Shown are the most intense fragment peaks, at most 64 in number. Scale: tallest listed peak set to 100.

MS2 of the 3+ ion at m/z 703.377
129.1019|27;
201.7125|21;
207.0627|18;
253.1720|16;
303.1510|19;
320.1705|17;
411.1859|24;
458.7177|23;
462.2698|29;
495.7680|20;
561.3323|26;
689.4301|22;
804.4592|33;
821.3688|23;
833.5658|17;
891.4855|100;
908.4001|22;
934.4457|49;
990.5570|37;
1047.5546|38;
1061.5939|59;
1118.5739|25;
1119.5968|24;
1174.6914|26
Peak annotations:
462.2698  y4
561.3323  y5
689.4301  y6
804.4592  y7
891.4855  y8
990.5570  y9
1061.5939  y10
1174.6914  y11
320.1705  b2
821.3688  b6
411.1859  b6++
934.4457  b7
1118.5739  b9
303.1510  b2-NH3
458.7177  b7-H2O++
Top candidate: YRPEC[Propionamide]TILAVSDKVSTVR, more likely than not
Observed mass: 2107.109 Da

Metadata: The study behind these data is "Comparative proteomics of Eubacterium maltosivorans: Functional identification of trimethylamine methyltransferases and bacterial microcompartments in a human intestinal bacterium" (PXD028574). Derived from Eubacterium maltosivorans. The sample: material: cells; medium: basal medium with 2.5 g/L peptone and 2.5 g/L yeast extract; time: late exponential phase. The peptides come from proteins digested with trypsin. MS instrument: Orbitrap Exploris 480 | fragmentation: HCD.